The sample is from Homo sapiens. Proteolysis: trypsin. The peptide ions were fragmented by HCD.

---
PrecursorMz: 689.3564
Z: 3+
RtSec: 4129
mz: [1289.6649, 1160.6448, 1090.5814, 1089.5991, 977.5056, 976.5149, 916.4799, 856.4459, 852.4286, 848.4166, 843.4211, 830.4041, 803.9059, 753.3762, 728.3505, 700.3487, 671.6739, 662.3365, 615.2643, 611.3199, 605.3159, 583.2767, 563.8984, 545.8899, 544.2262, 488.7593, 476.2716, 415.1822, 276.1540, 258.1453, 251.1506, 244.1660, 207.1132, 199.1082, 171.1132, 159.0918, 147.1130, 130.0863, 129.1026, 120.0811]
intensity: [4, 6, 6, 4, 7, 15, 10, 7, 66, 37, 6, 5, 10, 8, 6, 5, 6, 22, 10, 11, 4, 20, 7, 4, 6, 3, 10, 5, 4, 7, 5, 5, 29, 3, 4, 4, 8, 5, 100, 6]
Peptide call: SFKPTSEEALKWGESLEK
Certainty: almost certain, 99%
Mods: none | Error: +5.1 ppm | Measured neutral mass: 2065.047 Da
Peak identities:
* 120.0811 = imm. F
* 129.1026 = y1-18
* 130.0863 = y1-17
* 147.1130 = y1
* 159.0918 = imm. W
* 171.1132 = PT-28 internal
* 199.1082 = PT internal
* 207.1132 = a2
* 258.1453 = y2-18
* 276.1540 = y2
* 415.1822 = PTSE internal
* 476.2716 = y4
* 488.7593 = y8(2+)
* 544.2262 = PTSEE internal
* 605.3159 = y5
* 611.3199 = y16(3+)
* 615.2643 = PTSEEA internal
* 662.3365 = y6
* 753.3762 = y13(2+)
* 803.9059 = y14(2+)
* 830.4041 = y7-18
* 843.4211 = y15-18(2+)
* 848.4166 = y7
* 852.4286 = y15(2+)
* 916.4799 = y16(2+)
* 976.5149 = y8
* 1089.5991 = y9
* 1160.6448 = y10
* 1289.6649 = y11